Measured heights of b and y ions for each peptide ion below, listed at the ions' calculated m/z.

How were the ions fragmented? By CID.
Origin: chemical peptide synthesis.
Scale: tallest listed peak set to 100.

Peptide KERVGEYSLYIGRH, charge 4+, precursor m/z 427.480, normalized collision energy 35
picco 1062.558 int. 1 (b9)
picco 1008.526 int. 1 (y8)
picco 949.474 int. 1 (b8)
picco 862.442 int. 1 (b7)
picco 845.463 int. 1 (y7)
picco 758.431 int. 1 (y6)
picco 725.383 int. 1 (y12++)
picco 699.378 int. 1 (b6)
picco 698.367 int. 1 (b12++)
picco 669.856 int. 1 (b11++)
picco 647.333 int. 2 (y11++)
picco 645.347 int. 15 (y5)
picco 613.314 int. 68 (b10++)
picco 570.336 int. 4 (b5)
picco 569.288 int. 2 (y9++)
picco 531.783 int. 89 (b9++)
picco 526.939 int. 11 (y13+++)
picco 517.947 int. 45 (b13+++)
picco 513.314 int. 39 (b4)
picco 504.767 int. 2 (y8++)
picco 482.283 int. 70 (y4)
picco 475.241 int. 26 (b8++)
picco 431.891 int. 1 (y11+++)
picco 431.725 int. 1 (b7++)
picco 423.235 int. 1 (y7++)
picco 414.246 int. 2 (b3)
picco 409.212 int. 10 (b10+++)
picco 379.861 int. 3 (y9+++)
picco 369.199 int. 100 (y3)
picco 354.857 int. 1 (b9+++)
picco 350.193 int. 2 (b6++)
picco 336.847 int. 1 (y8+++)
picco 323.177 int. 25 (y5++)
picco 317.163 int. 2 (b8+++)
picco 312.178 int. 3 (y2)
picco 288.152 int. 1 (b7+++)
picco 285.672 int. 1 (b5++)
picco 282.492 int. 1 (y7+++)
picco 258.145 int. 1 (b2)
picco 257.161 int. 1 (b4++)
picco 241.645 int. 29 (y4++)
picco 215.787 int. 1 (y5+++)
picco 185.103 int. 2 (y3++)
picco 161.433 int. 1 (y4+++)
picco 156.077 int. 7 (y1)
picco 138.753 int. 1 (b3+++)
picco 123.738 int. 1 (y3+++)

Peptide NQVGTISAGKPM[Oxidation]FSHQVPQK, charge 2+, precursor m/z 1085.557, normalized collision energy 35
picco 1928.006 int. 1 (y18)
picco 1828.937 int. 1 (y17)
picco 1798.891 int. 19 (b17)
picco 1771.916 int. 1 (y16)
picco 1699.822 int. 3 (b16)
picco 1670.868 int. 1 (y15)
picco 1571.763 int. 2 (b15)
picco 1557.784 int. 10 (y14)
picco 1470.752 int. 3 (y13)
picco 1434.705 int. 1 (b14)
picco 1399.715 int. 7 (y12)
picco 1347.673 int. 1 (b13)
picco 1342.694 int. 2 (y11)
picco 1214.599 int. 20 (y10)
picco 1200.604 int. 1 (b12)
picco 1117.546 int. 1 (y9)
picco 1053.569 int. 100 (b11)
picco 1028.536 int. 2 (y19++)
picco 1012.505 int. 6 (b19++)
picco 970.510 int. 3 (y8)
picco 964.507 int. 5 (y18++)
picco 956.516 int. 6 (b10)
picco 914.972 int. 3 (y17++)
picco 899.949 int. 9 (b17++)
picco 886.462 int. 2 (y16++)
picco 850.415 int. 2 (b16++)
picco 828.421 int. 1 (b9)
picco 823.442 int. 2 (y7)
picco 779.396 int. 2 (y14++)
picco 771.400 int. 1 (b8)
picco 736.410 int. 3 (y6)
picco 700.362 int. 1 (b7)
picco 700.361 int. 1 (y12++)
picco 674.340 int. 1 (b13++)
picco 613.330 int. 2 (b6)
picco 607.803 int. 1 (y10++)
picco 600.806 int. 1 (b12++)
picco 599.351 int. 2 (y5)
picco 527.288 int. 1 (b11++)
picco 500.246 int. 1 (b5)
picco 471.293 int. 3 (y4)
picco 399.199 int. 1 (b4)
picco 372.224 int. 10 (y3)
picco 342.177 int. 1 (b3)

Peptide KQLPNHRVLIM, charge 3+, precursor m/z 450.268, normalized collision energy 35
picco 1086.653 int. 1 (b9)
picco 979.551 int. 1 (y8)
picco 973.569 int. 1 (b8)
picco 882.498 int. 1 (y7)
picco 874.501 int. 1 (b7)
picco 768.455 int. 1 (y6)
picco 718.399 int. 1 (b6)
picco 631.396 int. 4 (y5)
picco 610.850 int. 17 (y10++)
picco 600.372 int. 100 (b10++)
picco 581.341 int. 2 (b5)
picco 546.821 int. 6 (y9++)
picco 543.830 int. 45 (b9++)
picco 490.279 int. 4 (y8++)
picco 487.288 int. 3 (b8++)
picco 475.295 int. 1 (y4)
picco 467.298 int. 1 (b4)
picco 441.753 int. 18 (y7++)
picco 437.754 int. 5 (b7++)
picco 384.731 int. 2 (y6++)
picco 376.226 int. 2 (y3)
picco 370.245 int. 1 (b3)
picco 359.703 int. 2 (b6++)
picco 316.202 int. 1 (y5++)
picco 291.174 int. 1 (b5++)
picco 263.142 int. 10 (y2)
picco 257.161 int. 1 (b2)
picco 234.152 int. 1 (b4++)
picco 150.058 int. 18 (y1)
picco 129.084 int. 2 (b2++)

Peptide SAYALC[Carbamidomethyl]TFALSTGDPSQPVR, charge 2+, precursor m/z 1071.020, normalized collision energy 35
picco 1966.922 int. 3 (b19)
picco 1867.853 int. 1 (b18)
picco 1819.901 int. 1 (y17)
picco 1770.800 int. 11 (b17)
picco 1748.864 int. 2 (y16)
picco 1642.742 int. 2 (b16)
picco 1635.780 int. 7 (y15)
picco 1555.710 int. 1 (b15)
picco 1475.749 int. 7 (y14)
picco 1458.657 int. 31 (b14)
picco 1374.701 int. 10 (y13)
picco 1343.630 int. 3 (b13)
picco 1286.609 int. 3 (b12)
picco 1227.633 int. 21 (y12)
picco 1185.561 int. 9 (b11)
picco 1156.596 int. 30 (y11)
picco 1098.529 int. 21 (b10)
picco 1043.512 int. 76 (y10)
picco 1027.504 int. 4 (y19++)
picco 991.986 int. 3 (y18++)
picco 985.445 int. 14 (b9)
picco 956.480 int. 36 (y9)
picco 914.408 int. 7 (b8)
picco 910.454 int. 1 (y17++)
picco 874.935 int. 1 (y16++)
picco 855.432 int. 38 (y8)
picco 818.393 int. 1 (y15++)
picco 798.410 int. 18 (y7)
picco 767.339 int. 3 (b7)
picco 738.378 int. 1 (y14++)
picco 683.383 int. 100 (y6)
picco 666.292 int. 4 (b6)
picco 614.320 int. 1 (y12++)
picco 586.331 int. 2 (y5)
picco 522.259 int. 1 (y10++)
picco 506.261 int. 3 (b5)
picco 499.299 int. 4 (y4)
picco 393.177 int. 1 (b4)
picco 371.240 int. 16 (y3)
picco 322.140 int. 1 (b3)